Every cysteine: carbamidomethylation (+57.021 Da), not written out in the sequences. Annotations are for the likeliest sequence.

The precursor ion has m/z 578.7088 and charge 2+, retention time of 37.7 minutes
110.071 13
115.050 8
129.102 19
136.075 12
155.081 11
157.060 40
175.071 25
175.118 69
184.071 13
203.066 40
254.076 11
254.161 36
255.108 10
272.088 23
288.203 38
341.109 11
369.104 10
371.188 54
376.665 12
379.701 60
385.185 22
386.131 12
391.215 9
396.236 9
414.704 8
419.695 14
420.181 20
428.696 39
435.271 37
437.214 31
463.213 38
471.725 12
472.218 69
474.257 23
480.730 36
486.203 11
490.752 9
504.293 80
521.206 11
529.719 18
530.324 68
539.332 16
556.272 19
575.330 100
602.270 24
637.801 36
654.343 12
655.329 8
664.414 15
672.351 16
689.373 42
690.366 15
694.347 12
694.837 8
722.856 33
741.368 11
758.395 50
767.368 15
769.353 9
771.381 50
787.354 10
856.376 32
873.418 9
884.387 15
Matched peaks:
- y1 +R, 175.118
- y2 +L, 288.203
- y3 +F, 435.271
- y4 +S(ph), 602.270
- y6 +NA, 787.354
- b2 +SD, 203.066
- y4-H3PO4, 504.293
- y5-H3PO4, 575.330
- y6-H3PO4, 689.373
- y7-H3PO4, 856.376
- y8-H3PO4^2, 486.203
- b3-H3PO4, 272.088
- b4-H3PO4, 386.131
- a2, 175.071
- prec-H3PO4^2, 529.719
Hits: {"SDS(ph)NAS(ph)FLR": "almost certain"}
Mods: phosphorylation on S3 and phosphorylation on S6
Error: +2.7 ppm
Matched intensity: 34%
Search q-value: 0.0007
Protein match: Ankyrin-2 (Ank2, Q8C8R3)
Protein positions: 29-37
Protein's organism: Mus musculus
Observed mass: 1155.403 Da

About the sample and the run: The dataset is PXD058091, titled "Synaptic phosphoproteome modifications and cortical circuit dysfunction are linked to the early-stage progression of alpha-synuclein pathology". In terms of species, the sample is from Mus musculus. Conditions of this sample: strain: C57; material: sensorimotor cortex homogenate; treatment: monomeric alpha-synuclein (control); time: 3 months post-injection; extract: phosphopeptide enrichment (PolyMAC). The protease used was trypsin. Acquired on Orbitrap Fusion Lumos with HCD.